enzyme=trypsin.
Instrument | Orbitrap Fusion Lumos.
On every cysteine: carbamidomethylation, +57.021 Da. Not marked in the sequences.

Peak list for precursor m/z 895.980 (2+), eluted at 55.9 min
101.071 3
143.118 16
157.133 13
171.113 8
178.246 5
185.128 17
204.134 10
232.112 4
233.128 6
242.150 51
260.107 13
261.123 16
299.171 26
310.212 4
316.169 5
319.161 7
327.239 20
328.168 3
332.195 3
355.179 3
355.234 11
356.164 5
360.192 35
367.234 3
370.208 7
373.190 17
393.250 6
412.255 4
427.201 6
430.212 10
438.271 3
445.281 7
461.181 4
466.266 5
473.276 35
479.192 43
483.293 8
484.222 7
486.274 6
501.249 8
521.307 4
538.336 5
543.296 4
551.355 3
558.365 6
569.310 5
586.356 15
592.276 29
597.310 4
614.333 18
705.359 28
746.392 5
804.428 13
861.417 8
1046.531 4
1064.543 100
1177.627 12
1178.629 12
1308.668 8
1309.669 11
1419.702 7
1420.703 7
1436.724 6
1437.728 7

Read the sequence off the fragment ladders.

The precursor appears at m/z 895.980 with charge 2+; its neutral mass is 1789.945 Da.

y series, C-terminal end first, starting from the mass of water plus a proton (19.018):
y2 204.134: +185.116 = tentatively G + K, order unknown
y3 319.161: +115.027 = D
y4 479.192: +160.031 = C(+57.02)
y5 592.276: +113.084 = L/I
y6 705.359: +113.083 = L/I
y7 804.428: +99.069 = V
y9 1064.543: +260.115 = tentatively L/I + M(+15.99), or P + Y, order unknown
y10 1177.627: +113.084 = L/I
y11 1308.668: +131.041 = M
y12 1436.724: +128.056 = Q
Gap from the last y ion to MH+: 354.23 = a gap of unknown composition

For the b series, read from the N-terminus and start from a proton (1.007):
b2 185.128: +184.121 = tentatively A + L/I, order unknown
b3 242.150: +57.022 = G
b4 355.234: +113.084 = L/I
b5 483.293: +128.059 = Q
b6 614.333: +131.040 = M

Together the steps give [gap 184.121]GLQML[gap 260.115]VLLCD[gap 185.116], with each open stretch written as its mass. L is written for L/I.

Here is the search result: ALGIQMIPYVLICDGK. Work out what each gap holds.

AL weighs 184.121, for the gap of 184.121.
PY weighs 260.116, for the gap of 260.115.
GK weighs 185.116, for the gap of 185.116.
Peptide mass: 1789.947 Da (calculated).

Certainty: 0.99
Peak annotations: {"y9": 1064.543, "b3": 242.150, "y4": 479.192, "internal IPYV": 473.276, "internal PYV": 360.192, "y5": 592.276, "y6": 705.359, "internal GIQ": 299.171, "a4": 327.239, "b6": 614.333, "b2": 185.128, "internal IQM": 373.190, "internal LG-28": 143.118, "internal PY": 261.123, "internal PYVLI": 586.356, "a2": 157.133, "y7": 804.428, "internal QM": 260.107, "y10 isotope": 1178.629, "y10": 1177.627, "b4": 355.234, "y11 isotope": 1309.669, "y2": 204.134, "internal GIQM": 430.212, "y11": 1308.668, "b5": 483.293, "internal LG": 171.113, "y12-17 isotope": 1420.703, "y3": 319.161, "y12-17": 1419.702, "y12 isotope": 1437.728, "internal IQMI": 486.274, "y12": 1436.724, "internal PY-28": 233.128, "b5-17": 466.266, "internal PYVLIC": 746.392, "y4-18": 461.181, "b6-17": 597.310, "internal LGIQ": 412.255, "y9-18": 1046.531, "internal QM-28": 232.112, "Imm-Q": 101.071}